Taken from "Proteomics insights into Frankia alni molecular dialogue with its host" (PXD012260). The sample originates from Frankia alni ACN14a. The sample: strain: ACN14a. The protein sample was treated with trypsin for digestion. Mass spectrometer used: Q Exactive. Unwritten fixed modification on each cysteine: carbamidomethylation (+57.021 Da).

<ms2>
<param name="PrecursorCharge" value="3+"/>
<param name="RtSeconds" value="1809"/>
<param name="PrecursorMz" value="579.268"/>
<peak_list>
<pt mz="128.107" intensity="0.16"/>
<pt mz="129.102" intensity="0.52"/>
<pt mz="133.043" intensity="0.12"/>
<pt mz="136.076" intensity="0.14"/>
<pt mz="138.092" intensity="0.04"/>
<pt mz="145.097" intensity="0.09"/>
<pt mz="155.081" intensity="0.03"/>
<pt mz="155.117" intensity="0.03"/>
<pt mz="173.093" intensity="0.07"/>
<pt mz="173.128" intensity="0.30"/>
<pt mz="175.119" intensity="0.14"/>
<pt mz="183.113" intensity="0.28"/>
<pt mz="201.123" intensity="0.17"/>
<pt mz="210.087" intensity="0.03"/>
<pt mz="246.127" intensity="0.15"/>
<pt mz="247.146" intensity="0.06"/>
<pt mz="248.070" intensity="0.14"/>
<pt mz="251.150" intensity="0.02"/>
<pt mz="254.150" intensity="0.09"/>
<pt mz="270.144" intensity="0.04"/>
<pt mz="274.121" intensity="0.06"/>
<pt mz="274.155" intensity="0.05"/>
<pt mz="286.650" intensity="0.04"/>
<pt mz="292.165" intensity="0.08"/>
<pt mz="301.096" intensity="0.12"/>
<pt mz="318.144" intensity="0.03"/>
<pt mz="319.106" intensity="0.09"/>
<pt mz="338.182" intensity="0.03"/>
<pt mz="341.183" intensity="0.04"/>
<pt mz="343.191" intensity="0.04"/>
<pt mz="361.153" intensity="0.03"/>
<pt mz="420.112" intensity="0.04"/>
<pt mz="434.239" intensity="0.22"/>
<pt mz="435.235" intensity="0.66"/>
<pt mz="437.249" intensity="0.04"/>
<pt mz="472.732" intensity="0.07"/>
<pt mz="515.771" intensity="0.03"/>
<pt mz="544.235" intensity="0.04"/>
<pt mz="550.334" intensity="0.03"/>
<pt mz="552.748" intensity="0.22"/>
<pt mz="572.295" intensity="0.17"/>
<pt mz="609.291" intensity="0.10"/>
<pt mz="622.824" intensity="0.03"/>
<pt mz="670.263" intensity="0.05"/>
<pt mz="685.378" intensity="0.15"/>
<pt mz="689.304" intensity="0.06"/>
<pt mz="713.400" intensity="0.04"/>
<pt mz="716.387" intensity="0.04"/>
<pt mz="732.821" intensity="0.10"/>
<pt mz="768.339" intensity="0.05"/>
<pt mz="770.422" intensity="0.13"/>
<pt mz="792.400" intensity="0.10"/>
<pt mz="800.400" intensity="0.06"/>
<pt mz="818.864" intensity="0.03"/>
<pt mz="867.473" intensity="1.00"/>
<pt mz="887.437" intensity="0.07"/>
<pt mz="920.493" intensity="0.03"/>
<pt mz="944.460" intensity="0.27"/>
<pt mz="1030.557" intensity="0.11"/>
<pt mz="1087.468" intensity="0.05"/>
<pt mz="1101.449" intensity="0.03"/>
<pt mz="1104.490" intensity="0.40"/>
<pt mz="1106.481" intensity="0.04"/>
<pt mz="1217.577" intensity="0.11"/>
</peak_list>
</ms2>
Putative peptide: VTASCICGSDLHPYR
Assignment confidence: firm
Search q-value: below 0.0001
Protein: Zn-containing alcohol dehydrogenase (FRAAL4829, Q0RGB8)
Location: 32-46
Neutral mass: 1734.782 Da
Stretches of unproven order: none
Matched peaks: y1 = 175.119; y2 = 338.182; y3 = 435.235; y4 = 572.295; y4^2+ = 286.650; y5 = 685.378; y5^2+ = 343.191; y6 = 800.400; y7 = 887.437; y8 = 944.460; y8^2+ = 472.732; y9 = 1104.490; y9^2+ = 552.748; y10 = 1217.577; y10^2+ = 609.291; y11^2+ = 689.304; y12^2+ = 732.821; y13^2+ = 768.339; y14^2+ = 818.864; b2 = 201.123; y9-NH3 = 1087.468; y9-NH3^2+ = 544.235; b2-H2O = 183.113; b3-H2O = 254.150; b4-H2O = 341.183; a2 = 173.128; int TA-CO = 145.097; int TA-H2O = 155.081; int TA = 173.093; int CI-CO = 246.127; int SC = 248.070; int LH = 251.150; int CI = 274.121; int ASC-H2O = 301.096; int ASC = 319.106; int SCI = 361.153; imm(C(cam)) = 133.043; imm(Y) = 136.076
Looks chimeric with: KYPGYIYVR, charge 2, m/z 579.82; its peaks: b2 = 292.165; y3 = 437.249; y4 = 550.334; y5 = 713.400; y6 = 770.422; y7 = 867.473